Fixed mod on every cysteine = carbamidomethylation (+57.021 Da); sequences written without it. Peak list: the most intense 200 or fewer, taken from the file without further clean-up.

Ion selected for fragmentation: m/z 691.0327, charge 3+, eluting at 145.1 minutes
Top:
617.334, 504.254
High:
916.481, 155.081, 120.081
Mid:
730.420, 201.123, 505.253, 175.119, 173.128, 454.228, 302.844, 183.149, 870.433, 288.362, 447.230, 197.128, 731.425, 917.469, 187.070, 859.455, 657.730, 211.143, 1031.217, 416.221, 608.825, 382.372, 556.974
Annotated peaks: {"155.081": "internal PG", "173.128": "a(2)", "175.119": "y(1)", "187.070": "internal GE", "201.123": "b(2)", "447.230": "y(4)", "454.228": "internal PGIGE", "504.254": "y(5)", "505.253": "y(5) iso1", "617.334": "y(6)", "730.420": "y(7)", "731.425": "y(7) iso1", "859.455": "y(8)", "870.433": "b(9)-18", "916.481": "y(9)"}
Peptide candidates:
* TVAAM(ox)DVLAPGIGEIIGGSQR - 90%
Bonds covered: 8 of 20 | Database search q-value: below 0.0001 | Source protein: Asparagine--tRNA ligase (asnS, B4EVB9) | Protein positions: 376-396 | Species: Proteus mirabilis

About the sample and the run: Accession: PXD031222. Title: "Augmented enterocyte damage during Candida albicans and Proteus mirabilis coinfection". The study's record names Candida albicans and Proteus mirabilis HI4320. Conditions of this sample: strain: HI4320; medium: KBM cell culture medium; treatment: none (unconditioned medium); time: 5 h. Enzyme: trypsin. The peptides were measured on Q Exactive HF.